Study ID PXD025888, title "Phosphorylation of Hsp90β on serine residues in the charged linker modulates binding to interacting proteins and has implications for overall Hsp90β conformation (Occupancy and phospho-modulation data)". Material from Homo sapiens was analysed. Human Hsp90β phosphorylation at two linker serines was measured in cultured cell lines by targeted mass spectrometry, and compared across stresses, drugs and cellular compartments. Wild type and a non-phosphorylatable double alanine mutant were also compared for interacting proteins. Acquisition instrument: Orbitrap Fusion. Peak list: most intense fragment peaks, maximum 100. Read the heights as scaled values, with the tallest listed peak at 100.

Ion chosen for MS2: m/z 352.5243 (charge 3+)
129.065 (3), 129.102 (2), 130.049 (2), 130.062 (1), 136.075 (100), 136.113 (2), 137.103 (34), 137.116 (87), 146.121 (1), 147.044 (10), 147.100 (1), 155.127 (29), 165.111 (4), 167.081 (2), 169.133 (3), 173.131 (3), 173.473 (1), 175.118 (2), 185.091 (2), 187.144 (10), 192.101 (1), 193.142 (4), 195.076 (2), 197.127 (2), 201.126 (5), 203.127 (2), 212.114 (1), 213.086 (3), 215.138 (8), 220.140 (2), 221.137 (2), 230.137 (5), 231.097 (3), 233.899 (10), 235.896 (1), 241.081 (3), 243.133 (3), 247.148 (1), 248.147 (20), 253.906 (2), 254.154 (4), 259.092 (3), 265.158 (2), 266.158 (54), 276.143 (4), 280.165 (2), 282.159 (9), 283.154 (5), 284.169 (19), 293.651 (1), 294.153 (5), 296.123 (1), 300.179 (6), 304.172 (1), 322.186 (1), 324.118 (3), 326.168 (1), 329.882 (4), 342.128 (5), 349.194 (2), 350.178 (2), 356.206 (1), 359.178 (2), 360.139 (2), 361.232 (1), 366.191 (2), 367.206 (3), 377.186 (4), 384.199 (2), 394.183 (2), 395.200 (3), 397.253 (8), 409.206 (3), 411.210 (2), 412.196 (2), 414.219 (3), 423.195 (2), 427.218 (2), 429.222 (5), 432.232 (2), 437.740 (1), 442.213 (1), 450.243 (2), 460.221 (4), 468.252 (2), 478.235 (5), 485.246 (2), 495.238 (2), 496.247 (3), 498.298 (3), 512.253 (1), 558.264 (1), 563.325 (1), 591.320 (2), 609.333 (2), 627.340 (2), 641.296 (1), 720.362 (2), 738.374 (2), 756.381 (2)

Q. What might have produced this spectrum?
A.
1. YK(+8)EETIEK(+8)	secure

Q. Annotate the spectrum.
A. immonium Y = 136.075, y1-H2O = 137.116, y1 = 155.127, internal-TI-CO = 187.144, internal-TI-H2O = 197.127, internal-ET-H2O = 213.086, internal-TI = 215.138, internal-ET = 231.097, internal-EE-H2O = 241.081, internal-IE = 243.133, internal-EE = 259.092, y2-H2O = 266.158, b2-NH3 = 283.154, y2 = 284.169, b2 = 300.179, internal-EET-H2O = 342.128, internal-EET = 360.139, internal-K(+8)EE-H2O = 377.186, internal-K(+8)EE = 395.200, y3 = 397.253, b3-H2O = 411.210, b3-NH3 = 412.196, b3 = 429.222, b7-H2O++ = 442.213, internal-K(+8)EET = 496.247, y4 = 498.298, b4 = 558.264, y5-H2O = 609.333, y5 = 627.340, b5-H2O = 641.296, y6-H2O = 738.374, y6 = 756.381

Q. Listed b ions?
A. b2, b3 and b4.